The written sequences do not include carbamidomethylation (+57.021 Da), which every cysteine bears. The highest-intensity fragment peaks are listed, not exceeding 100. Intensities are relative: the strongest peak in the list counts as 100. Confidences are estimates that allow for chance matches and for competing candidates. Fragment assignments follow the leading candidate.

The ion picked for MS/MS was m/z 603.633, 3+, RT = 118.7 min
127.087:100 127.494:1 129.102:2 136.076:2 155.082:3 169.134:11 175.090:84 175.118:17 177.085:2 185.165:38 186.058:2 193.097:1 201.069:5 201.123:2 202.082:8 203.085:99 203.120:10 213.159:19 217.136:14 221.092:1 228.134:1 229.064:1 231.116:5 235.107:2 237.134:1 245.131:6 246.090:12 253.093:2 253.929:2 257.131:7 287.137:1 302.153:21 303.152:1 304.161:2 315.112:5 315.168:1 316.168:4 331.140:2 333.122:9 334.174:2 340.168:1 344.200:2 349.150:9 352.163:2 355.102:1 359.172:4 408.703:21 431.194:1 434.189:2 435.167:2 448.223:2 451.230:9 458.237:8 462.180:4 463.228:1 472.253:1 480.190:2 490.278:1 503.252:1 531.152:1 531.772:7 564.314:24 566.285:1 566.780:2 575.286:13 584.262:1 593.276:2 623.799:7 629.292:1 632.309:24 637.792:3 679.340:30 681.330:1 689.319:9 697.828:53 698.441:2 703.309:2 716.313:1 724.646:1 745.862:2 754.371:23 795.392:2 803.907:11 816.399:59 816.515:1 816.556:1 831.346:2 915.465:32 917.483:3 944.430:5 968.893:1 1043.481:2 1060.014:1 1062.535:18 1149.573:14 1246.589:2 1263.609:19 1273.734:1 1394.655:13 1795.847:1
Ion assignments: 175.12: y1 +R, 304.16: y2 +E, 451.23: y3 +F, 564.31: y4 +I, 679.34: y5 +D, 816.40: y6 +H, 408.70: y6^2+, 915.47: y7 +V, 458.24: y7^2+, 1062.54: y8 +F, 531.77: y8^2+, 1149.57: y9 +S, 575.29: y9^2+, 1263.61: y10 +N, 632.31: y10^2+, 1394.66: y11 +M, 697.83: y11^2+, 754.37: y12^2+ +I, 503.25: y12^3+, 803.91: y13^2+ +V, 203.09: b2 +AM, 302.15: b3 +V, 287.14: y2-NH3, 566.29: y9-H2O^2+, 1246.59: y10-NH3, 623.80: y10-NH3^2+, 689.32: y11-NH3^2+, 745.86: y12-NH3^2+, 795.39: y13-NH3^2+, 175.09: a2, 185.17: VI-CO internal, 202.08: NS internal, 203.12: MV-CO internal, 213.16: VI internal, 217.14: IM-CO internal, 231.12: MV internal, 235.11: SF internal, 237.13: VH internal, 245.13: IM internal, 246.09: MN internal, 253.09: HD internal, 315.11: MNS-H2O internal, 316.17: SFV-H2O internal, 331.14: NSF-H2O internal, 333.12: MNS internal, 334.17: SFV internal, 344.20: MVI internal, 349.15: NSF internal, 352.16: VHD internal, 359.17: IMN internal, 480.19: MNSF internal
Ranking:
* AMVIMNSFVHDIFER: near certain
Molecular formula: C81H125N21O22S2
Bonds covered: 13 of 14
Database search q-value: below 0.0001
Taxon: Nematostella vectensis
Measured neutral mass: 1807.877 Da

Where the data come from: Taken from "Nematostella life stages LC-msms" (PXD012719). Origin (species): Nematostella vectensis. Protease used: trypsin. These are HCD spectra acquired on Q Exactive.